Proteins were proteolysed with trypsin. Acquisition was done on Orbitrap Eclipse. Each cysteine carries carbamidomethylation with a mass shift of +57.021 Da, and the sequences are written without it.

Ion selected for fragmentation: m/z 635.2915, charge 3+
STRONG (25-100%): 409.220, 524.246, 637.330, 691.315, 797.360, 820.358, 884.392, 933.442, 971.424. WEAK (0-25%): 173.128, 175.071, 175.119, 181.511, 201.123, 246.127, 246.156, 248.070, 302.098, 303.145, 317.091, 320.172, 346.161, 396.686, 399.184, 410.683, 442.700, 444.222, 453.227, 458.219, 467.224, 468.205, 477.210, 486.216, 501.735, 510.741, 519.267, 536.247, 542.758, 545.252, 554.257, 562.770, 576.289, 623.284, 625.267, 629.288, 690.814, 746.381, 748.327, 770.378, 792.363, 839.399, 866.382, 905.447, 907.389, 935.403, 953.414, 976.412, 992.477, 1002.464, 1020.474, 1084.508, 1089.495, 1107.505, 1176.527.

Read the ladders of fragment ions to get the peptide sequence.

The neutral mass of the precursor (m/z 635.2915, 3+) is 1902.853 Da.

Reading from the C-terminal end, the y series starts at water plus a proton (19.018):
y1 175.119: +156.101 = R
y2 246.156: +71.037 = A
y3 409.220: +163.064 = Y
y4 524.246: +115.026 = D
y5 637.330: +113.084 = L/I
y6 797.360: +160.030 = C(+57.02)
y7 884.392: +87.032 = S
y8 971.424: +87.032 = S
y9 1084.508: +113.084 = L/I
The last y ion falls 819.35 short of MH+, which corresponds to an unread stretch

The b-ion series, read from the N-terminus, with a start of 1.007 (one proton):
b2 320.172: +319.165 = a gap (could be R + Y, in either order)
b(n) 519.267: +199.095 = a gap (could be A + Q, in either order)
b(n) 576.289: +57.022 = G
b(n) 691.315: +115.026 = D
b(n) 820.358: +129.043 = E
b(n) 933.442: +113.084 = L/I
b(n) 1020.474: +87.032 = S
b(n) 1107.505: +87.031 = S

Combined: (319.165 Da)(199.095 Da)GDELSSCLDYAR. These steps give only the mass of each gap. I and L are not distinguished.

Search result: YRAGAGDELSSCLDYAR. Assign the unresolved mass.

319.165 Da is YR, whose residues add up to 319.164.
199.095 Da is AGA, whose residues add up to 199.096.
The peptide's calculated mass is 1902.853 Da.

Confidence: very strong, 99%
Peak annotations: 820.358 b_8, 971.424 y_8, 884.392 y_7, 524.246 y_4, 637.330 y_5, 797.360 y_6, 691.315 b_7, 933.442 b_9, 409.220 y_3, 467.224 b_9++, 510.741 b_10++, 410.683 b_8++, 399.184 y_6++, 486.216 y_8++, 1020.474 b_10, 442.700 y_7++, 629.288 prec-H2O+++, 175.119 y_1, 792.363 a_8, 246.156 y_2, 501.735 b_10-H2O++, 346.161 b_7++, 1084.508 y_9, 1002.464 b_10-H2O, 953.414 y_8-H2O, 545.252 b_11-H2O++, 1107.505 b_11, 576.289 b_6, 905.447 a_9, 625.267 b_12-H2O++, 248.070 int SC, 519.267 b_5, 690.814 b_13++, 748.327 b_14++, 201.123 int LS, 554.257 b_11++, 477.210 y_8-H2O++, 1089.495 b_11-H2O, 320.172 b_2, 303.145 b_2-NH3, 458.219 b_9-H2O++, 173.128 int LS-CO, 542.758 y_9++, 866.382 y_7-H2O, 302.098 int GDE, 992.477 a_10, 175.071 int SS